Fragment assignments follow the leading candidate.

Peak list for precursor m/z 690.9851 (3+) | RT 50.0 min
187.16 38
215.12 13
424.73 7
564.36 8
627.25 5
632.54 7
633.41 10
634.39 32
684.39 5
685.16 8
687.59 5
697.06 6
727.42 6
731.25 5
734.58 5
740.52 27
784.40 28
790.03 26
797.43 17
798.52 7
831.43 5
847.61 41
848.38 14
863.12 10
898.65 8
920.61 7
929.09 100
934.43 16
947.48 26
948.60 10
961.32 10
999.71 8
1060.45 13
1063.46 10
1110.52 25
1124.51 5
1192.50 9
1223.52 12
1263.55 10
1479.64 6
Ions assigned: y15++ = 929.09; y14++ = 847.61; a2+ = 187.16; y5+ = 634.39; y12++ = 740.52; y13++ = 790.03; y6+ = 797.43; y7+ = 934.43; b2+ = 215.12; y8+ = 1063.46; y10+ = 1263.55; y9+ = 1192.50; a5+ = 564.36; p-H2O+++ = 685.16; y10++ = 632.54; y6+ M+1 = 798.52; y11++ = 697.06; y12+ = 1479.64; y12-H2O++ = 731.25
Peptide matches:
- TLYDVSEAEEHYPAQYR, 0.99
Chemical formula: C92H131N23O32
Explained intensity: 63%
Protein: Metabotropic glutamate receptor 5 isoform X1 (GRM5, A0A6J0V119)
Position in protein: 992-1008
Measured neutral mass: 2069.933 Da

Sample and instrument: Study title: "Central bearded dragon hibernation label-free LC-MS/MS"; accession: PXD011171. Taxonomy: Pogona vitticeps. For digestion, trypsin was used. Instrument for these spectra: Orbitrap Fusion Lumos. Fragment m/z values are accurate only to about 0.5.